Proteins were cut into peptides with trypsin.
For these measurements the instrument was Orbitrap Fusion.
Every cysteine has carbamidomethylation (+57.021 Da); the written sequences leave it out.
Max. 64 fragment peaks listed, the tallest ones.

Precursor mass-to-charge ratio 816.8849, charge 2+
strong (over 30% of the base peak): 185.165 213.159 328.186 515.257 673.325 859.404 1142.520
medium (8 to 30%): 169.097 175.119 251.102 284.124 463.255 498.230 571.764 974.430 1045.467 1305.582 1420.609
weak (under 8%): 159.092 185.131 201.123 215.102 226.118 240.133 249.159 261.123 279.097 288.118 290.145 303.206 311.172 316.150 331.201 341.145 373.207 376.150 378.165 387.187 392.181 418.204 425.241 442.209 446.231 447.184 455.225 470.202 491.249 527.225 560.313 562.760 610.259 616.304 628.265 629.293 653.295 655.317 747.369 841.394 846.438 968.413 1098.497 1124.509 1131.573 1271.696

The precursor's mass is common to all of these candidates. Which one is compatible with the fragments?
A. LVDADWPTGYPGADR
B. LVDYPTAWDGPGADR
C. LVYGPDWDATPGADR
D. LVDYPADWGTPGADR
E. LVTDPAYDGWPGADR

Option D, LVDYPADWGTPGADR. Matches (b and y ions) = 9 for A, 13 for B, 7 for C, 17 for D and 6 for E.

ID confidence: confident
Peak annotations:
1142.520	y11
328.186	b3
859.404	y8
185.165	a2
515.257	y5
213.159	b2
673.325	y7
284.124	int PAD
1420.609	y13
571.764	y11 2+
175.119	y1
974.430	y9
1045.467	y10
251.102	int DY-CO
463.255	a4
1305.582	y12
169.097	int PA
498.230	y5-NH3
616.304	y6
1124.509	y11-H2O
562.760	y11-H2O 2+
653.295	y12 2+
447.184	int DYPA
279.097	int DY
442.209	int WGTP
470.202	int PADW
159.092	immonium W
655.317	y7-H2O
290.145	y2
341.145	int PGAD
841.394	y8-H2O
215.102	int VD
378.165	int VDY
418.204	y4
491.249	b4
226.118	int PGA
527.225	int PADWG
376.150	int DYP
261.123	int YP